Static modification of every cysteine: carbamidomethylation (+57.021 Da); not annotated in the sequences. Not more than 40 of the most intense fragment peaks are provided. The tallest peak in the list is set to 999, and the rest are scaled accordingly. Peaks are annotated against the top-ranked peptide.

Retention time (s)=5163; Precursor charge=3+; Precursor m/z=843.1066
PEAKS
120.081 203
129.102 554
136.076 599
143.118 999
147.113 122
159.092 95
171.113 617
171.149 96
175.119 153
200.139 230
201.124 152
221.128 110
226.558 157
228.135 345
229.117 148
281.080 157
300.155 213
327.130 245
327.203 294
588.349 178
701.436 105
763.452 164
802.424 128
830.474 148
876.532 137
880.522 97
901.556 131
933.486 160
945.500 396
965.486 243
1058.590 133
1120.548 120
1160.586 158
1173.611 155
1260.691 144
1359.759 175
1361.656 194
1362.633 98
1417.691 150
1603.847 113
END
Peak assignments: 175.119 [y1], 588.349 [y5], 701.436 [y6], 830.474 [y7], 945.500 [y8], 1058.590 [y9], 1173.611 [y10], 1417.691 [y12], 763.452 [b7], 876.532 [b8], 327.203 [int QVV], 136.076 [Y immonium]
Candidate: HLKEALAIYADEDIDEISQVVR - high, 90%
Molecular formula: C111H179N29O38 | Calculated mass: 2526.2966 Da | Mass error: +0.5 ppm | Intensity explained: 30% | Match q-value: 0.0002 | Protein match: Type I restriction enzyme endonuclease subunit (Ferpe_0555, H9UAZ7) | Species: Fervidobacterium pennivorans

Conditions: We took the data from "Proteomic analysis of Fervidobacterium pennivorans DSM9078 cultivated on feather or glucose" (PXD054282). This one is from Fervidobacterium pennivorans DSM 9078. The protease used was trypsin. Acquired on Orbitrap Exploris 480.